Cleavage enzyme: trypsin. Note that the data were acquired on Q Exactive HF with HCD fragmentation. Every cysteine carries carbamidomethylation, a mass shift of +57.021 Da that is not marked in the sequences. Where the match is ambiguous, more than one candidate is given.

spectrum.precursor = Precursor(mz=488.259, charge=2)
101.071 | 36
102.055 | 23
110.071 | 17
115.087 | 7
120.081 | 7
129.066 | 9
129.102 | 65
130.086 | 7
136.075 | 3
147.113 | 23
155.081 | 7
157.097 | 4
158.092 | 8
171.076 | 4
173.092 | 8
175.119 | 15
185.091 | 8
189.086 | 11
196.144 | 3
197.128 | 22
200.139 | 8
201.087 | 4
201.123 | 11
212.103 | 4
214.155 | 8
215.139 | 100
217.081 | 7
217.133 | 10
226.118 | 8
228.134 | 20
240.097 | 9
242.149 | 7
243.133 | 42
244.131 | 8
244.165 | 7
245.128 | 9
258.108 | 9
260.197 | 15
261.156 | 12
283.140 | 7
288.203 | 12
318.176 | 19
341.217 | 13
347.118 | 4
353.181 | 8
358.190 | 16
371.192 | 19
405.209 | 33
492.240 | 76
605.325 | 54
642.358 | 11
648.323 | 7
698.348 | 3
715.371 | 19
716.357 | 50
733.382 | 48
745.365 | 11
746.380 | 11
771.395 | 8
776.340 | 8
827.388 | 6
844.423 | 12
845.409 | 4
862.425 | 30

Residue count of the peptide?
Number of residues: 9.

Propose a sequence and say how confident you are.
LEQLSSGNK
ID confidence: confident, 99%

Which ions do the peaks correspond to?
215.14 (a2); 492.24 (y5); 129.10 (y1-18); 605.33 (y6); 716.36 (y7-17); 733.38 (y7); 243.13 (b2); 101.07 (Q immonium); 405.21 (y4); 862.43 (y8); 102.06 (E immonium); 147.11 (y1); 318.18 (y3); 371.19 (b3); 358.19 (y7-18(2+)); 261.16 (y2); 201.12 (int(LS)); 240.10 (int(EQ-18)); 258.11 (int(EQ)); 353.18 (b3-18); 244.13 (y2-17); 214.16 (int(QL-28)); 242.15 (int(QL)); 130.09 (y1-17)

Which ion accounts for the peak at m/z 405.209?
The peak at m/z 405.209 belongs to y4, i.e. the last 4 residues (SGNK), charge 1+.

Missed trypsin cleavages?
The peptide contains none.

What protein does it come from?
CCAAT/enhancer-binding protein zeta (CEBPZ, Q03701), residues 315 to 323.

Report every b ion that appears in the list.
b2 and b3.